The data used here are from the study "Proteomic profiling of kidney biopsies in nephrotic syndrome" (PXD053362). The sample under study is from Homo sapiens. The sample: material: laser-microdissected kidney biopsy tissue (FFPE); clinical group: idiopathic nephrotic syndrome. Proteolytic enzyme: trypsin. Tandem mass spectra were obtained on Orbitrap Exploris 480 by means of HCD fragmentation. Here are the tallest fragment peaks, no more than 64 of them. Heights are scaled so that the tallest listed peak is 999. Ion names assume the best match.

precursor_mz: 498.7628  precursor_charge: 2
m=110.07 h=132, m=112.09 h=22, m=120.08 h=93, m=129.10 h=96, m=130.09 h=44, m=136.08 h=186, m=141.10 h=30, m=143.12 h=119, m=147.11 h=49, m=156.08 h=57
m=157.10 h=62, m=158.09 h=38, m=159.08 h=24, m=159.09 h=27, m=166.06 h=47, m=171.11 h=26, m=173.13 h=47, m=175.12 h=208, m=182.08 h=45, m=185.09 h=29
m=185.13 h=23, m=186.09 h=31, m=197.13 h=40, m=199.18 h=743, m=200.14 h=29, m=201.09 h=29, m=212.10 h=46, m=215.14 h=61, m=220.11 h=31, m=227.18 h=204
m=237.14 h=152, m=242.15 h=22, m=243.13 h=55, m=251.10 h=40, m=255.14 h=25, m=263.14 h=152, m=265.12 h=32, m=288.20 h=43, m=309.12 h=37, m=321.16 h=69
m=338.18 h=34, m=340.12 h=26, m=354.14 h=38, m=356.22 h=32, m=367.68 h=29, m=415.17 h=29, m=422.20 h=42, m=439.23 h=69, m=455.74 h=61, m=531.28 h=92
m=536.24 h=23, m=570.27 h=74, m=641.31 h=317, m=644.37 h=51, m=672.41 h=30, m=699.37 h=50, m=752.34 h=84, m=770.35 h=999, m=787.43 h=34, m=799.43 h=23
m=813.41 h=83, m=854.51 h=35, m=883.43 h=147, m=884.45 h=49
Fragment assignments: 175.12 -> y1 +R; 338.18 -> y2 +Y; 439.23 -> y3 +T; 570.27 -> y4 +M; 641.31 -> y5 +A; 321.16 -> y5++; 770.35 -> y6 +E; 883.43 -> y7 +I; 227.18 -> b2 +LI; 356.22 -> b3 +E; 158.09 -> y1-NH3; 422.20 -> y3-NH3; 752.34 -> y6-H2O; 199.18 -> a2; 201.09 -> int. EA; 215.14 -> int. IE-CO; 243.13 -> int. IE; 265.12 -> int. TY; 112.09 -> immonium R-NH3; 136.08 -> immonium Y
Leading candidate: LIEAMTYR - 0.99
PTMs: none
Molecular formula: C44H73N11O13S
Matched intensity: 60%
Protein match: 2-oxoisovalerate dehydrogenase subunit alpha, mitochondrial (BCKDHA, P12694)
Position in protein: 325-332
Measured neutral mass: 995.511 Da